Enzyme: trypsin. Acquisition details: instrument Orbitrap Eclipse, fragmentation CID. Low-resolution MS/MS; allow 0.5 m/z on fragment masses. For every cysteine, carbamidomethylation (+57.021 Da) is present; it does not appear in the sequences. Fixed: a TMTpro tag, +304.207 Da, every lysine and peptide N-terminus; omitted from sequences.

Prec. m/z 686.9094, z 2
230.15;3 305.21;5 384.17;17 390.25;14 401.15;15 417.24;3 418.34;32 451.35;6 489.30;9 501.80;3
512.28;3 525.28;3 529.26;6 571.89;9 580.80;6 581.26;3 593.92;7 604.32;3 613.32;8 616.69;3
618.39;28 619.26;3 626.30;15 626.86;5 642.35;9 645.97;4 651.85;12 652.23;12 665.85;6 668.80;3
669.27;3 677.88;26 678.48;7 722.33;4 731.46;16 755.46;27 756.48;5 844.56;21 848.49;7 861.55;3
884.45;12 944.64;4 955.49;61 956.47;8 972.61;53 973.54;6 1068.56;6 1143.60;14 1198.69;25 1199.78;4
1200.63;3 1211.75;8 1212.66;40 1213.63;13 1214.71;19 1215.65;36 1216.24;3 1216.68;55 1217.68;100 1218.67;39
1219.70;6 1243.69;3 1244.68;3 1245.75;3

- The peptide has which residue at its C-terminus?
  Arginine, symbol R.

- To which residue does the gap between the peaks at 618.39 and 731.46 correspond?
  Between the peaks lies a gap of 113.07, matching leucine or isoleucine (L/I), for which the residue mass is 113.08.

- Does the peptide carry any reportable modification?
  No, none to report.

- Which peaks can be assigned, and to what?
  401.15,y3+ +PER
529.26,y4+ +Q
642.35,y5+ +L
755.46,y6+ +L
884.45,y7+ +E
955.49,y8+ +A
418.34,b1+ +I
489.30,b2+ +A
618.39,b3+ +E
731.46,b4+ +L
844.56,b5+ +L
972.61,b6+ +Q
1198.69,b8+ +PE
384.17,y3-NH3+
512.28,y4-NH3+
390.25,a1+
944.64,a6+
677.88,precursor-H2O++
619.26,b3+ iso1
756.48,y6+ iso1
956.47,y8+ iso1
973.54,b6+ iso1
1199.78,b8+ iso1

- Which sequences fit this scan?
  IAELLQPER
Confidence: 99%

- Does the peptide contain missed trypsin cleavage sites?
  No site was missed.

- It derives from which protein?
  Methionine synthase (KY5_1460c, A0A291Q4M2), residues 1146 to 1154.

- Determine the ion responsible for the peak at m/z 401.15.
  That peak, m/z 401.15, is y3+: the last 3 residues (PER), charge 1+.

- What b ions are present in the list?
  b1, b2, b3, b4, b5, b6 and b8.